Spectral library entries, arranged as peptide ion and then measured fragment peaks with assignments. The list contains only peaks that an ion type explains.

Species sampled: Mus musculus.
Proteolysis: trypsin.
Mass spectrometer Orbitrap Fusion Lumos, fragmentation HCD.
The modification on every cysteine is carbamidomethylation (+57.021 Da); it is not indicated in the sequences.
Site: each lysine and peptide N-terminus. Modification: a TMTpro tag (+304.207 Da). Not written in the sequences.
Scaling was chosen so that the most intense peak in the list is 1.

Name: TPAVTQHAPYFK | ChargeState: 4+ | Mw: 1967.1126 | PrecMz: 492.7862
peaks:
451.321/1.00 <y1>
406.263/0.78 <b1>
120.081/0.77 <F immonium>
574.353/0.65 <b3>
555.816/0.54 <b8++>
858.506/0.52 <y4>
520.297/0.48 <b7++>
598.389/0.46 <y2>
110.071/0.34 <H immonium>
902.529/0.30 <b6>
367.173/0.18 <TQH internal>
209.104/0.18 <HA internal>
673.422/0.16 <b4>
438.211/0.14 <TQHA internal>
305.215/0.13 <tag ion>
136.076/0.12 <Y immonium>
546.359/0.11 <a3>
929.544/0.10 <y5>
761.453/0.10 <y3>
511.292/0.09 <b7-H2O++>
546.810/0.08 <b8-H2O++>
774.470/0.07 <b5>
604.342/0.07 <b9++>
884.519/0.07 <b6-H2O>
685.874/0.07 <b10++>
299.698/0.06 <y2++>
181.109/0.06 <HA-CO internal>
378.268/0.06 <a1>
533.805/0.05 <y6++>
337.163/0.05 <QHA internal>
466.242/0.04 <VTQH internal>
230.114/0.04 <TQ internal>
169.097/0.04 <PA internal>
266.125/0.03 <QH internal>
349.162/0.03 <TQH-H2O internal>
648.358/0.03 <y8++>
END
Match confidence: 99%